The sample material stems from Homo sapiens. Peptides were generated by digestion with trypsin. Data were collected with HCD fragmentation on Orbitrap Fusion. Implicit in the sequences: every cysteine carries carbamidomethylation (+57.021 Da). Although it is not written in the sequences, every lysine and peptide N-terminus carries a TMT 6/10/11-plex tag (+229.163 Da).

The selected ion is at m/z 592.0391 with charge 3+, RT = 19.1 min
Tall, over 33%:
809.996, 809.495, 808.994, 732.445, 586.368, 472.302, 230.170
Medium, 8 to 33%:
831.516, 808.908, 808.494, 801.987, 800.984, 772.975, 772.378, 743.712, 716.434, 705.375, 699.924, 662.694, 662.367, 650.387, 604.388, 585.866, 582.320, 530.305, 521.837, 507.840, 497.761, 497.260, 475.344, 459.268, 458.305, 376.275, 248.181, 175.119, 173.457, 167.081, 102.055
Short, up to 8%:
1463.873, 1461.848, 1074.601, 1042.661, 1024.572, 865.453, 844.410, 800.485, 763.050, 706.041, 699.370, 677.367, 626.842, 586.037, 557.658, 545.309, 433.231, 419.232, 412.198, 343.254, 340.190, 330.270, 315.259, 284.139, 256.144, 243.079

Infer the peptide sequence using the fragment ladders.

Precursor m/z = 592.0391, charge = 3+, neutral mass = 1773.095 Da.

y-ion ladder, read starting at the C-terminus, from H2O plus a proton (19.018):
y1 376.275: +357.257 = K(+229.16)
y2 475.344: +99.069 = V
y3 604.388: +129.044 = E
y4 732.445: +128.057 = Q
y5 831.516: +99.071 = V
y7 1074.601: +243.085 = a gap, perhaps D + Q, or E + N, or G + W
Intact peptide (MH+) less the final y ion: 699.50 = a gap, perhaps K(+229.16) + L/I, after taking off the terminal +229.16

b ladder as read from the N-terminus, with a proton (1.007) as the base:
b1 343.254: +342.247 = L/I with the terminal +229.16
b(n) 1042.661: +699.407 = a gap, left open

Given the precursor mass, the b ion at 343.254 and the y ion at 1074.601 break bonds that are 357.26 apart: K(+229.16)

What the steps support is LK(243.085 Da)VQEVK; they leave the rest open. Leu and Ile weigh the same, so both are written L.

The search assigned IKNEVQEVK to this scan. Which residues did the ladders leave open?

243.085: NE, 243.086 by calculation
Total: 1773.097 Da calculated, 1773.095 Da from the precursor.

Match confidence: secure
Interpreted peaks: 102.055 [Imm-E], 230.170 [intact tag], 315.259 [a1], 343.254 [b1], 376.275 [y1], 472.302 [b4 2+], 475.344 [y2], 521.837 [b5 2+], 585.866 [b6 2+], 586.037 [prec-H2O 3+], 586.368 [prec-NH3 3+], 604.388 [y3], 650.387 [b7 2+], 699.924 [b8 2+], 716.434 [y8 2+], 732.445 [y4], 831.516 [y5], 1042.661 [b5], 1074.601 [y7]